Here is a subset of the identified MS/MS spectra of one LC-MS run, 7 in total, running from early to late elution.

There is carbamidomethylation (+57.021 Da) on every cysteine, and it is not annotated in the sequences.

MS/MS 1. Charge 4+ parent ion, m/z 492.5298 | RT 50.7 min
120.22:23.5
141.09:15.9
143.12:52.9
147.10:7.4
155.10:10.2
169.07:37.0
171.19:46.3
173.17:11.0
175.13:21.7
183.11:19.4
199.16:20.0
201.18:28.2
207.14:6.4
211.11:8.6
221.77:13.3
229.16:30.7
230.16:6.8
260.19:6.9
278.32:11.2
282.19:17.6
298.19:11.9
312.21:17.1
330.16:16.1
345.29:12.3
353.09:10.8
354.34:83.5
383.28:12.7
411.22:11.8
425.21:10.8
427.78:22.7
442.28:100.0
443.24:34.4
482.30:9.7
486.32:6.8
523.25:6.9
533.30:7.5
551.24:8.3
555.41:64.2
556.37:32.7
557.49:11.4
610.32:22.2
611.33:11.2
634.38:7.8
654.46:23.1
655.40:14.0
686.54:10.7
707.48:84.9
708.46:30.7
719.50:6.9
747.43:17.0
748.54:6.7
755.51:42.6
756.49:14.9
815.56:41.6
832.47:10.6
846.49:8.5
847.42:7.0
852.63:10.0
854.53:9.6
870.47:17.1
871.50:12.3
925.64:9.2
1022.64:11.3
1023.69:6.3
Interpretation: VVNTHPALLPAFPGAHAVR
ID confidence: 99%
Next best: -
Explained intensity: 36%
Assignments:
120.22:23.5 <immonium F>
141.09:15.9 <?>
143.12:52.9 <?>
147.10:7.4 <?>
155.10:10.2 <?>
169.07:37.0 <?>
171.19:46.3 <a(2)>
173.17:11.0 <y(3)^2>
175.13:21.7 <y(1)>
183.11:19.4 <?>
199.16:20.0 <b(2)>
201.18:28.2 <?>
207.14:6.4 <?>
211.11:8.6 <?>
221.77:13.3 <?>
229.16:30.7 <?>
230.16:6.8 <?>
260.19:6.9 <?>
278.32:11.2 <?>
282.19:17.6 <?>
298.19:11.9 <?>
312.21:17.1 <?>
330.16:16.1 <?>
345.29:12.3 <y(3)>
353.09:10.8 <?>
354.34:83.5 <y(7)^2>
383.28:12.7 <?>
411.22:11.8 <?>
425.21:10.8 <?>
427.78:22.7 <y(8)^2>
442.28:100.0 <?>
443.24:34.4 <?>
482.30:9.7 <y(4)>
486.32:6.8 <?>
523.25:6.9 <a(5)>
533.30:7.5 <b(5)-18>
551.24:8.3 <b(5)>
555.41:64.2 <?>
556.37:32.7 <?>
557.49:11.4 <?>
610.32:22.2 <y(6)>
611.33:11.2 <y(6) M+1>
634.38:7.8 <?>
654.46:23.1 <?>
655.40:14.0 <?>
686.54:10.7 <?>
707.48:84.9 <y(7)>
708.46:30.7 <y(7) M+1>
719.50:6.9 <b(7)>
747.43:17.0 <?>
748.54:6.7 <?>
755.51:42.6 <?>
756.49:14.9 <?>
815.56:41.6 <?>
832.47:10.6 <b(8)>
846.49:8.5 <?>
847.42:7.0 <?>
852.63:10.0 <?>
854.53:9.6 <y(8)>
870.47:17.1 <?>
871.50:12.3 <?>
925.64:9.2 <y(9) or y(18)-18^2>
1022.64:11.3 <y(10)>
1023.69:6.3 <y(10) M+1>

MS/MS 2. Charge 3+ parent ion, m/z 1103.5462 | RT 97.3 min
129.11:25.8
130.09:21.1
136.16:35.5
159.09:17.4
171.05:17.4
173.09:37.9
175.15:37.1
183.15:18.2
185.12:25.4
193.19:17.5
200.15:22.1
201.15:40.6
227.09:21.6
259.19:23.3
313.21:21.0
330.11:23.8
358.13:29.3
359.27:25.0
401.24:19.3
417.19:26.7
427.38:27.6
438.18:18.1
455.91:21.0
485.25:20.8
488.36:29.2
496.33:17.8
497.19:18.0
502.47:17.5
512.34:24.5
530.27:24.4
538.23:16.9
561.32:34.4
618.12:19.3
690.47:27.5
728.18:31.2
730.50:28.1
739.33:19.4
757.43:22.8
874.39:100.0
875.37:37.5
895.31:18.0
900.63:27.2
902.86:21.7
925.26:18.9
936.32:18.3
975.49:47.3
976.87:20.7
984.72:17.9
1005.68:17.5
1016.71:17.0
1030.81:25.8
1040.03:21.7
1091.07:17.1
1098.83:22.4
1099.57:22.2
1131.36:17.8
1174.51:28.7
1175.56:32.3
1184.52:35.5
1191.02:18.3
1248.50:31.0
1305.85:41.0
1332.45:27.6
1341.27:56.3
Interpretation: LSAEEVANGAGLRPGLLDELEAGATPTDDEAAR
ID confidence: 90%
Next best: -
Explained intensity: 33%
Assignments:
129.11:25.8 <?>
130.09:21.1 <?>
136.16:35.5 <?>
159.09:17.4 <y(3)^2>
171.05:17.4 <?>
173.09:37.9 <a(2)>
175.15:37.1 <y(1)>
183.15:18.2 <b(2)-18>
185.12:25.4 <?>
193.19:17.5 <?>
200.15:22.1 <?>
201.15:40.6 <b(2)>
227.09:21.6 <?>
259.19:23.3 <?>
313.21:21.0 <?>
330.11:23.8 <?>
358.13:29.3 <?>
359.27:25.0 <?>
401.24:19.3 <b(4)>
417.19:26.7 <?>
427.38:27.6 <?>
438.18:18.1 <?>
455.91:21.0 <?>
485.25:20.8 <?>
488.36:29.2 <y(9)^2>
496.33:17.8 <?>
497.19:18.0 <?>
502.47:17.5 <?>
512.34:24.5 <b(5)-18>
530.27:24.4 <b(5)>
538.23:16.9 <?>
561.32:34.4 <y(5)>
618.12:19.3 <?>
690.47:27.5 <?>
728.18:31.2 <?>
730.50:28.1 <?>
739.33:19.4 <?>
757.43:22.8 <?>
874.39:100.0 <y(8)>
875.37:37.5 <y(8) M+1>
895.31:18.0 <?>
900.63:27.2 <?>
902.86:21.7 <?>
925.26:18.9 <?>
936.32:18.3 <?>
975.49:47.3 <y(9)>
976.87:20.7 <?>
984.72:17.9 <?>
1005.68:17.5 <?>
1016.71:17.0 <?>
1030.81:25.8 <?>
1040.03:21.7 <?>
1091.07:17.1 <?>
1098.83:22.4 <?>
1099.57:22.2 <?>
1131.36:17.8 <?>
1174.51:28.7 <y(12)>
1175.56:32.3 <?>
1184.52:35.5 <y(23)^2>
1191.02:18.3 <?>
1248.50:31.0 <y(25)^2>
1305.85:41.0 <?>
1332.45:27.6 <?>
1341.27:56.3 <?>

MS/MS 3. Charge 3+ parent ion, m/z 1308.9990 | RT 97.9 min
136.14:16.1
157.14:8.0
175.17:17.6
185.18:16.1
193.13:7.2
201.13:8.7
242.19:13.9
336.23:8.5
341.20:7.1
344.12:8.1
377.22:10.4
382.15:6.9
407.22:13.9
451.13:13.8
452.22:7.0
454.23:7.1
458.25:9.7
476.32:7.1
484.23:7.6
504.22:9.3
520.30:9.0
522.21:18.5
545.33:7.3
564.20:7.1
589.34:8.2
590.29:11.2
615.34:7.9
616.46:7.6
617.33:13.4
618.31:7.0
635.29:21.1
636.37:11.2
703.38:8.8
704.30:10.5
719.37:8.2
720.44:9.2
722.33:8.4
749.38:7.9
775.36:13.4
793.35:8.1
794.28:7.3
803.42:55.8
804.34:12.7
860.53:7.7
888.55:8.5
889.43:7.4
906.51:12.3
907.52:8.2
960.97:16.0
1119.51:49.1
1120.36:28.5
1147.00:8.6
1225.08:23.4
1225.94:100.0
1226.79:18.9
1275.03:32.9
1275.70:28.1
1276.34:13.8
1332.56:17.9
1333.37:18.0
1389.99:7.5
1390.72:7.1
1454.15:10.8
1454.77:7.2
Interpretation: IAGYDDISAIGADDVPDSTETTLPAGRPEQQVAILAVR
ID confidence: 90%
Next best: -
Explained intensity: 42%
Assignments:
136.14:16.1 <immonium Y>
157.14:8.0 <a(2) or y(1)-18>
175.17:17.6 <y(1)>
185.18:16.1 <b(2)>
193.13:7.2 <?>
201.13:8.7 <?>
242.19:13.9 <b(3)>
336.23:8.5 <?>
341.20:7.1 <?>
344.12:8.1 <?>
377.22:10.4 <a(4)>
382.15:6.9 <?>
407.22:13.9 <?>
451.13:13.8 <?>
452.22:7.0 <?>
454.23:7.1 <?>
458.25:9.7 <y(4)>
476.32:7.1 <?>
484.23:7.6 <?>
504.22:9.3 <?>
520.30:9.0 <b(5)>
522.21:18.5 <?>
545.33:7.3 <?>
564.20:7.1 <?>
589.34:8.2 <?>
590.29:11.2 <?>
615.34:7.9 <?>
616.46:7.6 <?>
617.33:13.4 <b(6)-18>
618.31:7.0 <b(6)-18 M+1>
635.29:21.1 <b(6)>
636.37:11.2 <b(6) M+1>
703.38:8.8 <?>
704.30:10.5 <?>
719.37:8.2 <?>
720.44:9.2 <a(7)>
722.33:8.4 <?>
749.38:7.9 <?>
775.36:13.4 <?>
793.35:8.1 <?>
794.28:7.3 <?>
803.42:55.8 <y(15)^2>
804.34:12.7 <?>
860.53:7.7 <?>
888.55:8.5 <?>
889.43:7.4 <?>
906.51:12.3 <b(9)>
907.52:8.2 <b(9) M+1>
960.97:16.0 <?>
1119.51:49.1 <y(21)^2>
1120.36:28.5 <?>
1147.00:8.6 <?>
1225.08:23.4 <y(23)^2>
1225.94:100.0 <?>
1226.79:18.9 <?>
1275.03:32.9 <y(24)^2>
1275.70:28.1 <?>
1276.34:13.8 <?>
1332.56:17.9 <y(25)^2>
1333.37:18.0 <?>
1389.99:7.5 <y(26)^2>
1390.72:7.1 <?>
1454.15:10.8 <y(28)^2>
1454.77:7.2 <?>

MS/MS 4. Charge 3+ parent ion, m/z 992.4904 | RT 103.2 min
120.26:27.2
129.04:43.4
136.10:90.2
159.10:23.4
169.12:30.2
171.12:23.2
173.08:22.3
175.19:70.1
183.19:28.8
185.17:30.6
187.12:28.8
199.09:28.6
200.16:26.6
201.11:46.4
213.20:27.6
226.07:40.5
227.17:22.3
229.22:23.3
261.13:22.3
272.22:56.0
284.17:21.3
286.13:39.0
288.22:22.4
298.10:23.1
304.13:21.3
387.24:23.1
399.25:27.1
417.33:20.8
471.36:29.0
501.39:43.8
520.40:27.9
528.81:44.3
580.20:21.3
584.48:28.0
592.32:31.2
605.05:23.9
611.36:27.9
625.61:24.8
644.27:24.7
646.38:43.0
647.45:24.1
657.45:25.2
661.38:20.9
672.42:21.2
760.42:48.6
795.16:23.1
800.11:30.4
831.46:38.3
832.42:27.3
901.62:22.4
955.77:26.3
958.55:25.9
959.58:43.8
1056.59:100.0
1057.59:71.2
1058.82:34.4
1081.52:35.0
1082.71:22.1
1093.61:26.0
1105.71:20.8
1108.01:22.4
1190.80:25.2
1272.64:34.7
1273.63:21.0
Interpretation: WLPGMLSGEQIGAYSLSEPQAGSDAAALR
ID confidence: 90%
Next best: -
Explained intensity: 36%
Assignments:
120.26:27.2 <?>
129.04:43.4 <?>
136.10:90.2 <immonium Y>
159.10:23.4 <immonium W>
169.12:30.2 <?>
171.12:23.2 <?>
173.08:22.3 <?>
175.19:70.1 <y(1)>
183.19:28.8 <?>
185.17:30.6 <?>
187.12:28.8 <?>
199.09:28.6 <?>
200.16:26.6 <?>
201.11:46.4 <?>
213.20:27.6 <?>
226.07:40.5 <?>
227.17:22.3 <?>
229.22:23.3 <?>
261.13:22.3 <?>
272.22:56.0 <a(2)>
284.17:21.3 <?>
286.13:39.0 <?>
288.22:22.4 <y(2)>
298.10:23.1 <?>
304.13:21.3 <?>
387.24:23.1 <?>
399.25:27.1 <?>
417.33:20.8 <?>
471.36:29.0 <?>
501.39:43.8 <y(5)>
520.40:27.9 <?>
528.81:44.3 <y(11)^2>
580.20:21.3 <?>
584.48:28.0 <?>
592.32:31.2 <?>
605.05:23.9 <?>
611.36:27.9 <?>
625.61:24.8 <?>
644.27:24.7 <?>
646.38:43.0 <?>
647.45:24.1 <?>
657.45:25.2 <?>
661.38:20.9 <?>
672.42:21.2 <?>
760.42:48.6 <y(8)>
795.16:23.1 <?>
800.11:30.4 <?>
831.46:38.3 <y(9)>
832.42:27.3 <?>
901.62:22.4 <?>
955.77:26.3 <?>
958.55:25.9 <?>
959.58:43.8 <y(10)>
1056.59:100.0 <y(11)>
1057.59:71.2 <y(11) M+1>
1058.82:34.4 <?>
1081.52:35.0 <b(10)-18>
1082.71:22.1 <b(10)-18 M+1>
1093.61:26.0 <?>
1105.71:20.8 <?>
1108.01:22.4 <?>
1190.80:25.2 <?>
1272.64:34.7 <y(13)>
1273.63:21.0 <?>

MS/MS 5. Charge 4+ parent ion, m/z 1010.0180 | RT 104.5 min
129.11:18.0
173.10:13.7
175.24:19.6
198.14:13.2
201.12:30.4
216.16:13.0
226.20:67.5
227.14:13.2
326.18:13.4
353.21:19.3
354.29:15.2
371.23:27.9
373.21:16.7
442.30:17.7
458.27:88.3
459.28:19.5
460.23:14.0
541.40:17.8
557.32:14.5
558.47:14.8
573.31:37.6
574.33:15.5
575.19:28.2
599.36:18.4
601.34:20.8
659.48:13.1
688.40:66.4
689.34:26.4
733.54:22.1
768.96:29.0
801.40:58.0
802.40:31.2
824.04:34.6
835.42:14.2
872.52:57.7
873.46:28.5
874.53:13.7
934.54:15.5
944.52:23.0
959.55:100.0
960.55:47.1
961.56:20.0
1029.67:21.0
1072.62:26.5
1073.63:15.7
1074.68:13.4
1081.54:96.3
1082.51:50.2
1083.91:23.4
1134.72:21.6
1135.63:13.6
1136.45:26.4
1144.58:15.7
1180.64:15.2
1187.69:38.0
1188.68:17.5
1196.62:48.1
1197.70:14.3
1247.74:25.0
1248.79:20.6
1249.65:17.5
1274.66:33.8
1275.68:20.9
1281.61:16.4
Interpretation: EALGVEVLSHVISIGASKPYDGPAPQFSDLSAIDDSPVR
ID confidence: 90%
Next best: -
Explained intensity: 61%
Assignments:
129.11:18.0 <?>
173.10:13.7 <a(2)>
175.24:19.6 <y(1)>
198.14:13.2 <?>
201.12:30.4 <b(2)>
216.16:13.0 <?>
226.20:67.5 <?>
227.14:13.2 <?>
326.18:13.4 <?>
353.21:19.3 <b(4)-18 or y(3)-18>
354.29:15.2 <?>
371.23:27.9 <y(3) or b(4)>
373.21:16.7 <?>
442.30:17.7 <a(5)>
458.27:88.3 <y(4)>
459.28:19.5 <y(4) M+1>
460.23:14.0 <?>
541.40:17.8 <?>
557.32:14.5 <?>
558.47:14.8 <?>
573.31:37.6 <y(5)>
574.33:15.5 <y(5) M+1>
575.19:28.2 <?>
599.36:18.4 <b(6)>
601.34:20.8 <?>
659.48:13.1 <?>
688.40:66.4 <y(6)>
689.34:26.4 <y(6) M+1>
733.54:22.1 <?>
768.96:29.0 <?>
801.40:58.0 <y(7)>
802.40:31.2 <y(7) M+1>
824.04:34.6 <y(15)^2>
835.42:14.2 <?>
872.52:57.7 <y(8)>
873.46:28.5 <y(8) M+1>
874.53:13.7 <?>
934.54:15.5 <?>
944.52:23.0 <b(19)^2>
959.55:100.0 <y(9)>
960.55:47.1 <y(9) M+1>
961.56:20.0 <?>
1029.67:21.0 <?>
1072.62:26.5 <y(10)>
1073.63:15.7 <y(10) M+1>
1074.68:13.4 <?>
1081.54:96.3 <?>
1082.51:50.2 <?>
1083.91:23.4 <b(21)^2>
1134.72:21.6 <b(11)>
1135.63:13.6 <b(11) M+1>
1136.45:26.4 <?>
1144.58:15.7 <?>
1180.64:15.2 <?>
1187.69:38.0 <y(11)>
1188.68:17.5 <y(11) M+1>
1196.62:48.1 <b(24)^2>
1197.70:14.3 <?>
1247.74:25.0 <b(12)>
1248.79:20.6 <b(12) M+1>
1249.65:17.5 <?>
1274.66:33.8 <y(12)>
1275.68:20.9 <y(12) M+1>
1281.61:16.4 <?>

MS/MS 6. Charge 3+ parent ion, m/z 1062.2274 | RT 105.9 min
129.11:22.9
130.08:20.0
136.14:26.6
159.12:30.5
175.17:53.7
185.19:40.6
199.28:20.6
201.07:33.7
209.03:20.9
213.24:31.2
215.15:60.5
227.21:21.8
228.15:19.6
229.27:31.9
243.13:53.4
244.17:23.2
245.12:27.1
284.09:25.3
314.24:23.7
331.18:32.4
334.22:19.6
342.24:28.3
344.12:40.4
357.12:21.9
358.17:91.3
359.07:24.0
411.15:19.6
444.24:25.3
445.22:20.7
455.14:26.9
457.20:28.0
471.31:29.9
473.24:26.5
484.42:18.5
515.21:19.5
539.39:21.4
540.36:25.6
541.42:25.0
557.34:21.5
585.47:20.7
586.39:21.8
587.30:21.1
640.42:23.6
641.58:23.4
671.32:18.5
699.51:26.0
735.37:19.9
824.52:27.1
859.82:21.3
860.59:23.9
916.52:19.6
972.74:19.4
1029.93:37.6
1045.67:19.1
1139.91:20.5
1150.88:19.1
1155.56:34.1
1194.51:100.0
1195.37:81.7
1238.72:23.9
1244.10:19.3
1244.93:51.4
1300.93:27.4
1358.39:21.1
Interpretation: LEDLDLVSQDLLIAHAGELEKFQWFVR
ID confidence: 90%
Next best: -
Explained intensity: 31%
Assignments:
129.11:22.9 <?>
130.08:20.0 <?>
136.14:26.6 <?>
159.12:30.5 <immonium W>
175.17:53.7 <y(1)>
185.19:40.6 <?>
199.28:20.6 <?>
201.07:33.7 <?>
209.03:20.9 <?>
213.24:31.2 <?>
215.15:60.5 <a(2)>
227.21:21.8 <?>
228.15:19.6 <?>
229.27:31.9 <?>
243.13:53.4 <b(2)>
244.17:23.2 <?>
245.12:27.1 <?>
284.09:25.3 <?>
314.24:23.7 <?>
331.18:32.4 <?>
334.22:19.6 <?>
342.24:28.3 <?>
344.12:40.4 <?>
357.12:21.9 <?>
358.17:91.3 <b(3)>
359.07:24.0 <b(3) M+1>
411.15:19.6 <?>
444.24:25.3 <?>
445.22:20.7 <?>
455.14:26.9 <?>
457.20:28.0 <?>
471.31:29.9 <b(4)>
473.24:26.5 <?>
484.42:18.5 <?>
515.21:19.5 <?>
539.39:21.4 <?>
540.36:25.6 <?>
541.42:25.0 <?>
557.34:21.5 <?>
585.47:20.7 <?>
586.39:21.8 <b(5)>
587.30:21.1 <?>
640.42:23.6 <?>
641.58:23.4 <?>
671.32:18.5 <?>
699.51:26.0 <b(6)>
735.37:19.9 <y(5)>
824.52:27.1 <?>
859.82:21.3 <y(14)^2>
860.59:23.9 <?>
916.52:19.6 <?>
972.74:19.4 <y(16)^2>
1029.93:37.6 <?>
1045.67:19.1 <?>
1139.91:20.5 <?>
1150.88:19.1 <y(19)^2>
1155.56:34.1 <?>
1194.51:100.0 <y(20)^2>
1195.37:81.7 <?>
1238.72:23.9 <?>
1244.10:19.3 <y(21)^2>
1244.93:51.4 <?>
1300.93:27.4 <?>
1358.39:21.1 <?>

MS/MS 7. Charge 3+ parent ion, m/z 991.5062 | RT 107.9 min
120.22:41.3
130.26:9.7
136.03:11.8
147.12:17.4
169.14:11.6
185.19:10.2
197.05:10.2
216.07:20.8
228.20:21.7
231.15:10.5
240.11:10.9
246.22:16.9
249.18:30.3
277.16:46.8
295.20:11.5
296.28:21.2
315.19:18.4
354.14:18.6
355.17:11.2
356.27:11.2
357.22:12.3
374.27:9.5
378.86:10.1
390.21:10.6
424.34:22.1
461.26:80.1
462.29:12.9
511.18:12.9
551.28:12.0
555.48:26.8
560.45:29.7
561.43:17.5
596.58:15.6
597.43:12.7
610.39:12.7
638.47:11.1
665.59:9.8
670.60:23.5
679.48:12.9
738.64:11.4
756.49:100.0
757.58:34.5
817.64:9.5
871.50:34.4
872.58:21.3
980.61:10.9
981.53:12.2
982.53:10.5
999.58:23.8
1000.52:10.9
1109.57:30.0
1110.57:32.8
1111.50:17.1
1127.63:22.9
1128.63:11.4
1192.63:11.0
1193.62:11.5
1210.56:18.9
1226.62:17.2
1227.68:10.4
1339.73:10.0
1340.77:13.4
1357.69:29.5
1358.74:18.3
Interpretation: EFYDVDRLATFFELVQQDPVVSQVK
ID confidence: 99%
Next best: -
Explained intensity: 71%
Assignments:
120.22:41.3 <immonium F>
130.26:9.7 <?>
136.03:11.8 <immonium Y>
147.12:17.4 <y(1)>
169.14:11.6 <?>
185.19:10.2 <?>
197.05:10.2 <?>
216.07:20.8 <?>
228.20:21.7 <y(2)-18>
231.15:10.5 <y(4)^2>
240.11:10.9 <?>
246.22:16.9 <y(2)>
249.18:30.3 <a(2)>
277.16:46.8 <b(2)>
295.20:11.5 <?>
296.28:21.2 <?>
315.19:18.4 <?>
354.14:18.6 <?>
355.17:11.2 <?>
356.27:11.2 <?>
357.22:12.3 <y(3)-17>
374.27:9.5 <y(3)>
378.86:10.1 <y(7)^2>
390.21:10.6 <?>
424.34:22.1 <?>
461.26:80.1 <y(4)>
462.29:12.9 <y(4) M+1>
511.18:12.9 <?>
551.28:12.0 <?>
555.48:26.8 <b(9)^2>
560.45:29.7 <y(5)>
561.43:17.5 <?>
596.58:15.6 <?>
597.43:12.7 <?>
610.39:12.7 <?>
638.47:11.1 <?>
665.59:9.8 <?>
670.60:23.5 <y(12)^2>
679.48:12.9 <b(11)^2>
738.64:11.4 <?>
756.49:100.0 <y(7)>
757.58:34.5 <y(7) M+1>
817.64:9.5 <b(13)^2>
871.50:34.4 <y(8)>
872.58:21.3 <y(8) M+1>
980.61:10.9 <?>
981.53:12.2 <y(9)-18>
982.53:10.5 <?>
999.58:23.8 <y(9)>
1000.52:10.9 <y(9) M+1>
1109.57:30.0 <b(9)>
1110.57:32.8 <y(10)-17>
1111.50:17.1 <y(10)-17 M+1>
1127.63:22.9 <y(10)>
1128.63:11.4 <y(10) M+1>
1192.63:11.0 <b(10)-18>
1193.62:11.5 <b(10)-17>
1210.56:18.9 <b(10)>
1226.62:17.2 <y(11)>
1227.68:10.4 <y(11) M+1>
1339.73:10.0 <?>
1340.77:13.4 <?>
1357.69:29.5 <b(11)>
1358.74:18.3 <b(11) M+1>

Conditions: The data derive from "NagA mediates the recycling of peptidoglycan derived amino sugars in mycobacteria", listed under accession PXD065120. The sample derives from Mycolicibacterium smegmatis. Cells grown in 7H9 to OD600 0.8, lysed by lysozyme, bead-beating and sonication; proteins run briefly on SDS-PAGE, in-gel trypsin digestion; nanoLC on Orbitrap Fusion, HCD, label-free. Sample conditions: material: whole cells; medium: Middlebrook 7H9; time: mid-exponential phase (OD600 0.8); genotype: wild type. The peptides come from proteins digested with trypsin. Which instrument? Orbitrap Fusion. Fragment m/z values are accurate only to about 0.5.